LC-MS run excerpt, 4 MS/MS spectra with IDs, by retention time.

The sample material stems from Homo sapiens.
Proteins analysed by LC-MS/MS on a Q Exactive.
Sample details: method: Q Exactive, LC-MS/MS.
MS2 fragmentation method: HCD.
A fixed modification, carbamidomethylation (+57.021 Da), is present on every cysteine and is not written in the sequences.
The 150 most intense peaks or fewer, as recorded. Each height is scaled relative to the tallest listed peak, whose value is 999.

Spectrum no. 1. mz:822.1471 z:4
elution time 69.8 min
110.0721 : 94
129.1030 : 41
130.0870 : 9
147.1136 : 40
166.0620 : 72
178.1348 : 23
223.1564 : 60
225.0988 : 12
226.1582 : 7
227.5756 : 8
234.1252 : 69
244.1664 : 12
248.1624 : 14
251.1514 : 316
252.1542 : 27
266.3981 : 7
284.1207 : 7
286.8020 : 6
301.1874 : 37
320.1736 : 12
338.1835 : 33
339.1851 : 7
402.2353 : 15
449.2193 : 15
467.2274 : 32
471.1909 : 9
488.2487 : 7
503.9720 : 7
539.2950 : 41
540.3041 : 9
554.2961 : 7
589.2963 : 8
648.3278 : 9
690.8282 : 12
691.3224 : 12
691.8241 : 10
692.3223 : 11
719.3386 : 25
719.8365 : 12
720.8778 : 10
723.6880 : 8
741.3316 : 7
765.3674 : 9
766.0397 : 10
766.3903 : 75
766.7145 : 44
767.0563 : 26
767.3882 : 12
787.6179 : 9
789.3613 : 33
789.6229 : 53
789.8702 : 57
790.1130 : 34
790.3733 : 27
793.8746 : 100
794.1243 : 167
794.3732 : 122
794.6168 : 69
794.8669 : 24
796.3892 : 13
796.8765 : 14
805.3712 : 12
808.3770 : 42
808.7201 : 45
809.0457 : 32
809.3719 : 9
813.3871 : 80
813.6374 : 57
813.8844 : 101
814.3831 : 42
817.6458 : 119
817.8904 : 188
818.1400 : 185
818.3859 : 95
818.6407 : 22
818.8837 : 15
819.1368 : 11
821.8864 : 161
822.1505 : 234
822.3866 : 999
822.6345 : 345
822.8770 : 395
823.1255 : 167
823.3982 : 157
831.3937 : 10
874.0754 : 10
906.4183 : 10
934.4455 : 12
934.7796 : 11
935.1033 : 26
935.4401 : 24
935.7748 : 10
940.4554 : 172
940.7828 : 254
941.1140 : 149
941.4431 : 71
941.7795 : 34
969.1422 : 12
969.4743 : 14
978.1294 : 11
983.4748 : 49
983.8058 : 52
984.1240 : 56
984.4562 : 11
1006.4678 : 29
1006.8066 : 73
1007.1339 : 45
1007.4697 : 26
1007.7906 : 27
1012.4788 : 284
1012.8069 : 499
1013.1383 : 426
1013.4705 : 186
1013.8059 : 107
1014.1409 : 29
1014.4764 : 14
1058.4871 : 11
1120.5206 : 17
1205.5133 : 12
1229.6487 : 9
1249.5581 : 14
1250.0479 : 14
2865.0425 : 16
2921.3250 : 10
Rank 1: LHSEPGLEERAEGTVNEGRPESDAADHTGPK
Certainty: 90%
Alternatives: nothing close
Assignments: 147.1136 -> y_1 | 244.1664 -> y_2 | 301.1874 -> y_3 | 402.2353 -> y_4 | 539.2950 -> y_5 | 796.3892 -> y_8 | 690.8282 -> y_13++ | 719.3386 -> y_14++ | 765.3674 -> y_22+++ | 808.3770 -> y_23+++ | 940.4554 -> y_27+++ | 983.4748 -> y_28+++ | 1012.4788 -> y_29+++ | 793.8746 -> y_30++++ | 251.1514 -> b_2 | 338.1835 -> b_3 | 467.2274 -> b_4 | 129.1030 -> y_1-H2O | 130.0870 -> y_1-NH3 | 320.1736 -> b_3-H2O | 449.2193 -> b_4-H2O | 223.1564 -> a_2 | 817.6458 -> prec-H2O++++ | 817.8904 -> prec-NH3++++ | 225.0988 -> internal HS | 110.0721 -> imm(H) | 252.1542 -> b_2 isotope | 339.1851 -> b_3 isotope | 719.8365 -> y_14++ isotope | 794.1243 -> y_30++++ isotope | 794.3732 -> y_30++++ 2nd isotope | 794.6168 -> y_30++++ 3rd isotope | 818.1400 -> prec-NH3++++ isotope | 818.3859 -> prec-NH3++++ 2nd isotope | 818.6407 -> prec-NH3++++ 3rd isotope | 940.7828 -> y_27+++ isotope | 941.1140 -> y_27+++ 2nd isotope | 941.4431 -> y_27+++ 3rd isotope | 983.8058 -> y_28+++ isotope | 1012.8069 -> y_29+++ isotope | 1013.1383 -> y_29+++ 2nd isotope | 1013.4705 -> y_29+++ 3rd isotope

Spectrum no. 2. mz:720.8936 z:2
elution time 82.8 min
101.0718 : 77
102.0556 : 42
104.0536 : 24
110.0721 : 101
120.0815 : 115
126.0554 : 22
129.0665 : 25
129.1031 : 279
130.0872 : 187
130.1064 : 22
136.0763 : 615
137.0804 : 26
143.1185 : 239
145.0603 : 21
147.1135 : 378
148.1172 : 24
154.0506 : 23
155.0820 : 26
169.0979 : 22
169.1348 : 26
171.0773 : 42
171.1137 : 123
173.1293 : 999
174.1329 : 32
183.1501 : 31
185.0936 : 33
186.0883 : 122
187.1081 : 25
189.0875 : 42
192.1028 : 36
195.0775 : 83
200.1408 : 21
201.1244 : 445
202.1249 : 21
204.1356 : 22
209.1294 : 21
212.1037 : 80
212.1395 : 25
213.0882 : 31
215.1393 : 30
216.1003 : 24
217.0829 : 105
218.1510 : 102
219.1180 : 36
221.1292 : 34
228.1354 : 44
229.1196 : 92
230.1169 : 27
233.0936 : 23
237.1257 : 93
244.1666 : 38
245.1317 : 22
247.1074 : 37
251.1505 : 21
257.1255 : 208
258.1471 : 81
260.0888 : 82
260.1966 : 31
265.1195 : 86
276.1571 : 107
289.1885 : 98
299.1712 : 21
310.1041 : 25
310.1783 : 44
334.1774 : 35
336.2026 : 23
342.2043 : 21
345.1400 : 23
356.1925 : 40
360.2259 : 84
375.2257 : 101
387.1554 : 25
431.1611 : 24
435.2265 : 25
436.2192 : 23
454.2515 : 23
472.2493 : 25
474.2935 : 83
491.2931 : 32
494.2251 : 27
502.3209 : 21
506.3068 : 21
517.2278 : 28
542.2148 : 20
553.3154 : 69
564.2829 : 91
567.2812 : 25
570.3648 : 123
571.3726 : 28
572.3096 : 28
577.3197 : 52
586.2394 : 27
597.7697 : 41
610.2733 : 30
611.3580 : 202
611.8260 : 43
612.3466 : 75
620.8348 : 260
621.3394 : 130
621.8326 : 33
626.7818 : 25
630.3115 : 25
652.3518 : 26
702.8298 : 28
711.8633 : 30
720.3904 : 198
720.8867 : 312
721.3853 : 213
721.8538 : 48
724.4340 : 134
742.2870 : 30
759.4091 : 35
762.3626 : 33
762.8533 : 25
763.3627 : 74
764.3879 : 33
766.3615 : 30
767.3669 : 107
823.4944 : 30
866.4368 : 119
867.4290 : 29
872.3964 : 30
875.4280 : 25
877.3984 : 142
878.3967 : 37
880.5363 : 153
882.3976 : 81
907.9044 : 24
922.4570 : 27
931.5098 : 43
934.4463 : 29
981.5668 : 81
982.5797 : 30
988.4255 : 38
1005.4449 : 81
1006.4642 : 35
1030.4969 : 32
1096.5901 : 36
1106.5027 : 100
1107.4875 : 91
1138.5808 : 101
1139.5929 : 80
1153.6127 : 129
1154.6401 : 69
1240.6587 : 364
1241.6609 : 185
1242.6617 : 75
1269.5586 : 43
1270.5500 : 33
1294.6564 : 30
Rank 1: SISGDTGVIHVVEK
Certainty: 99%
Alternatives: nothing close
Assignments: 147.1135 -> y_1 | 276.1571 -> y_2 | 375.2257 -> y_3 | 474.2935 -> y_4 | 611.3580 -> y_5 | 724.4340 -> y_6 | 823.4944 -> y_7 | 880.5363 -> y_8 | 981.5668 -> y_9 | 491.2931 -> y_9++ | 1096.5901 -> y_10 | 1153.6127 -> y_11 | 577.3197 -> y_11++ | 1240.6587 -> y_12 | 620.8348 -> y_12++ | 201.1244 -> b_2 | 1294.6564 -> b_13 | 129.1031 -> y_1-H2O | 130.0872 -> y_1-NH3 | 258.1471 -> y_2-H2O | 611.8260 -> y_12-H2O++ | 173.1293 -> a_2 | 720.8867 -> prec++ | 145.0603 -> internal SG | 189.0875 -> internal DT-CO | 217.0829 -> internal DT | 229.1196 -> internal VE | 251.1505 -> internal IH | 260.0888 -> internal SGD | 336.2026 -> internal HVV | 102.0556 -> imm(E) | 110.0721 -> imm(H) | 130.1064 -> y_1-H2O isotope | 148.1172 -> y_1 isotope | 174.1329 -> a_2 isotope | 621.3394 -> y_12++ isotope | 721.3853 -> prec++ isotope | 1241.6609 -> y_12 isotope | 1242.6617 -> y_12 2nd isotope

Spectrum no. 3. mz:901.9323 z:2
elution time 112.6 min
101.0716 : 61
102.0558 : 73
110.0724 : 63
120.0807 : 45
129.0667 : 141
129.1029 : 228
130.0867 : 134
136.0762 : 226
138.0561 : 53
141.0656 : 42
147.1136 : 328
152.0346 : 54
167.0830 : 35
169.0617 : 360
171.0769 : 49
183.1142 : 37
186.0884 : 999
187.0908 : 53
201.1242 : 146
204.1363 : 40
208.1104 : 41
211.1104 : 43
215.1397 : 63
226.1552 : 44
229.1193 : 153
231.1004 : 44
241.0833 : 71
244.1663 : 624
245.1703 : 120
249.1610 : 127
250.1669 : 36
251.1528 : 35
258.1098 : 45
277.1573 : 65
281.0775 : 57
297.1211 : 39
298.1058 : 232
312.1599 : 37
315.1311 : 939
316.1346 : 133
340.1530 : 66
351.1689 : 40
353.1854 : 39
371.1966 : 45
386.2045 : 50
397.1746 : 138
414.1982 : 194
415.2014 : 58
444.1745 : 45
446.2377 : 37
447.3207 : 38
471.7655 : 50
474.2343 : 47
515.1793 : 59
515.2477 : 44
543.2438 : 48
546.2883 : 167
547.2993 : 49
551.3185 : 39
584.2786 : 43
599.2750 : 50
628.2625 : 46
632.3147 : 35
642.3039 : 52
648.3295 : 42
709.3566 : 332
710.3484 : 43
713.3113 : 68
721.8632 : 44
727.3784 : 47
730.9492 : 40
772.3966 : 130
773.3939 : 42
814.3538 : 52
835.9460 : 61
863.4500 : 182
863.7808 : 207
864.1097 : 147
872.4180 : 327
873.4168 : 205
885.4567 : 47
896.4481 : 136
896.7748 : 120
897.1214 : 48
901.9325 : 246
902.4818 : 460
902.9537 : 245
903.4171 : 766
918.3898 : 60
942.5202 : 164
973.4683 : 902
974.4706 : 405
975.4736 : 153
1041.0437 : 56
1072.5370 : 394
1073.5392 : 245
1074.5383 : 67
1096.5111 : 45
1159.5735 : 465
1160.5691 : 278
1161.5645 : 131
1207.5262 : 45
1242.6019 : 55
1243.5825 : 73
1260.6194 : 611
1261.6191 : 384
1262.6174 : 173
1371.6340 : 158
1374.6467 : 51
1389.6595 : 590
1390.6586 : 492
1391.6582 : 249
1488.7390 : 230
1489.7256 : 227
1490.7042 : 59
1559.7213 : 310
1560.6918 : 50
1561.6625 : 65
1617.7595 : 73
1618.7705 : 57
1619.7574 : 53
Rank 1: GQEVETSVTYYRLEE
Certainty: 99%
Alternatives: nothing close
Assignments: 546.2883 -> y_4 | 709.3566 -> y_5 | 872.4180 -> y_6 | 973.4683 -> y_7 | 1072.5370 -> y_8 | 1159.5735 -> y_9 | 1260.6194 -> y_10 | 1389.6595 -> y_11 | 1488.7390 -> y_12 | 1617.7595 -> y_13 | 186.0884 -> b_2 | 315.1311 -> b_3 | 414.1982 -> b_4 | 543.2438 -> b_5 | 1242.6019 -> y_10-H2O | 1243.5825 -> y_10-NH3 | 169.0617 -> b_2-NH3 | 297.1211 -> b_3-H2O | 298.1058 -> b_3-NH3 | 397.1746 -> b_4-NH3 | 713.3113 -> b_7-H2O | 386.2045 -> a_4 | 515.2477 -> a_5 | 901.9325 -> prec++ | 183.1142 -> internal VT-H2O | 201.1242 -> internal VT | 211.1104 -> internal EV-H2O | 229.1193 -> internal EV | 231.1004 -> internal ET | 258.1098 -> internal QE | 101.0716 -> imm(Q) | 102.0558 -> imm(E) | 136.0762 -> imm(Y) | 187.0908 -> b_2 isotope | 316.1346 -> b_3 isotope | 415.2014 -> b_4 isotope | 873.4168 -> y_6 isotope | 974.4706 -> y_7 isotope | 975.4736 -> y_7 2nd isotope | 1073.5392 -> y_8 isotope | 1074.5383 -> y_8 2nd isotope | 1160.5691 -> y_9 isotope | 1161.5645 -> y_9 2nd isotope | 1261.6191 -> y_10 isotope | 1262.6174 -> y_10 2nd isotope | 1390.6586 -> y_11 isotope | 1391.6582 -> y_11 2nd isotope | 1618.7705 -> y_13 isotope

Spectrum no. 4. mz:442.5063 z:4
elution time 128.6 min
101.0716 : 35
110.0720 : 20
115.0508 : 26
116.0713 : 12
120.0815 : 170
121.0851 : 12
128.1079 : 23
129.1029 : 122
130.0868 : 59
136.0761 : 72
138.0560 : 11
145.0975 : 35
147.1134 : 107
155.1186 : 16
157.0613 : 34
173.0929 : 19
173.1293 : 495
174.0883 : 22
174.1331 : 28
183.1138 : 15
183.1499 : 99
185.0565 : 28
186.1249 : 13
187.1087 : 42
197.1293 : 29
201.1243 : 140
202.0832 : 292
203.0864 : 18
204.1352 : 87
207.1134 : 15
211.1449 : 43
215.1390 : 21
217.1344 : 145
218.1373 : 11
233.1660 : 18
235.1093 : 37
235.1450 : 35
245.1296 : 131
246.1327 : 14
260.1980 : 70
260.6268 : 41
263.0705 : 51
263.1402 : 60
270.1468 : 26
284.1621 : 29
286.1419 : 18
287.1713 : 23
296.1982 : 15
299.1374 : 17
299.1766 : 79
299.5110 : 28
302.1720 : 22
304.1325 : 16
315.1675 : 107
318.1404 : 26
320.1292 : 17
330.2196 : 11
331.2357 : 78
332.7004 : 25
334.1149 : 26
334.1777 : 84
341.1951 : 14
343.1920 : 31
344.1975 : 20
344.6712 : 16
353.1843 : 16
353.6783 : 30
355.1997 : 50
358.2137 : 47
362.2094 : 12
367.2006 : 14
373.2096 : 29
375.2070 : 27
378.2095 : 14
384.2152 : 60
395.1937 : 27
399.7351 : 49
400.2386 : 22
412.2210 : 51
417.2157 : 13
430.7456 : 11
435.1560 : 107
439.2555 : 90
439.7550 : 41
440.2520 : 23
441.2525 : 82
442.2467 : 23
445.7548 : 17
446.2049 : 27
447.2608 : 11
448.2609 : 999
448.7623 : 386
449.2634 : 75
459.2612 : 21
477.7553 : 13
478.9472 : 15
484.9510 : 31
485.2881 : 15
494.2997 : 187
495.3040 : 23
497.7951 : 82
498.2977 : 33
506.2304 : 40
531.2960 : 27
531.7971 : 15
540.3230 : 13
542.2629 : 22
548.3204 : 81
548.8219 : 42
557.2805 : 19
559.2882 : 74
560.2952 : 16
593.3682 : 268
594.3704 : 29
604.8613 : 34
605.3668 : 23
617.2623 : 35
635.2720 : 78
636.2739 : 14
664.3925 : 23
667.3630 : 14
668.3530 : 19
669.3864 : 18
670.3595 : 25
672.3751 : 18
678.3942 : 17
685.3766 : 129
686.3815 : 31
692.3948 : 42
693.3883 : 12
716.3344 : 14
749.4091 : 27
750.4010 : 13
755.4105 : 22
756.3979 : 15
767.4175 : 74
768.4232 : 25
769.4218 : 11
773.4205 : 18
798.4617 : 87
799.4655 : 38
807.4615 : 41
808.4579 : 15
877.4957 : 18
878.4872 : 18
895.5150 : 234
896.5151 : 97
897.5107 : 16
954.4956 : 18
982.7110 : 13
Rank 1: SNIPFITVPLSRTHGK
Certainty: 99%
Alternatives: nothing close
Assignments: 147.1134 -> y_1 | 204.1352 -> y_2 | 341.1951 -> y_3 | 685.3766 -> y_6 | 343.1920 -> y_6++ | 798.4617 -> y_7 | 399.7351 -> y_7++ | 895.5150 -> y_8 | 448.2609 -> y_8++ | 299.1766 -> y_8+++ | 497.7951 -> y_9++ | 548.3204 -> y_10++ | 604.8613 -> y_11++ | 678.3942 -> y_12++ | 484.9510 -> y_13+++ | 202.0832 -> b_2 | 315.1675 -> b_3 | 412.2210 -> b_4 | 559.2882 -> b_5 | 672.3751 -> b_6 | 773.4205 -> b_7 | 129.1029 -> y_1-H2O | 130.0868 -> y_1-NH3 | 186.1249 -> y_2-H2O | 187.1087 -> y_2-NH3 | 667.3630 -> y_6-H2O | 668.3530 -> y_6-NH3 | 877.4957 -> y_8-H2O | 878.4872 -> y_8-NH3 | 439.2555 -> y_8-H2O++ | 669.3864 -> y_12-H2O++ | 185.0565 -> b_2-NH3 | 395.1937 -> b_4-NH3 | 542.2629 -> b_5-NH3 | 755.4105 -> b_7-H2O | 756.3979 -> b_7-NH3 | 174.0883 -> a_2 | 287.1713 -> a_3 | 531.2960 -> a_5 | 173.1293 -> internal TV-CO | 183.1138 -> internal TV-H2O | 183.1499 -> internal IP-CO | 197.1293 -> internal VP | 201.1243 -> internal TV | 211.1449 -> internal IP | 215.1390 -> internal IT | 217.1344 -> internal PF-CO | 245.1296 -> internal PF | 344.1975 -> internal FIT-H2O | 358.2137 -> internal IPF | 362.2094 -> internal FIT | 459.2612 -> internal PFIT | 110.0720 -> imm(H) | 120.0815 -> imm(F) | 121.0851 -> imm(F) isotope | 174.1331 -> internal TV-CO isotope | 203.0864 -> b_2 isotope | 218.1373 -> internal PF-CO isotope | 246.1327 -> internal PF isotope | 299.5110 -> y_8+++ isotope | 400.2386 -> y_7++ isotope | 439.7550 -> y_8-H2O++ isotope | 448.7623 -> y_8++ isotope | 449.2634 -> y_8++ 2nd isotope | 485.2881 -> y_13+++ isotope | 498.2977 -> y_9++ isotope | 548.8219 -> y_10++ isotope | 560.2952 -> b_5 isotope | 605.3668 -> y_11++ isotope | 686.3815 -> y_6 isotope | 799.4655 -> y_7 isotope | 896.5151 -> y_8 isotope | 897.5107 -> y_8 2nd isotope